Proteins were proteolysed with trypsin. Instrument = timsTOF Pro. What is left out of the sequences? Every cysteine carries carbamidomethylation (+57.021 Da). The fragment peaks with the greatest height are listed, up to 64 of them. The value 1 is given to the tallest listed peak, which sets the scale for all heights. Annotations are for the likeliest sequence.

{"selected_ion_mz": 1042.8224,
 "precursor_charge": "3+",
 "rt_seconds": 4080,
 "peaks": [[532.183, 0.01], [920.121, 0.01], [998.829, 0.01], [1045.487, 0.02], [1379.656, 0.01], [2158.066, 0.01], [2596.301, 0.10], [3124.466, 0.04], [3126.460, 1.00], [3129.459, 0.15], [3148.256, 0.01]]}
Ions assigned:
y24: 2596.30
b20: 2158.07
Peptide call: DPGTCPDNIVCPAVIRPPPTNCGALGYSK
Match confidence: 60%
Lower-ranked matches: none found
Observed mass: 3125.445 Da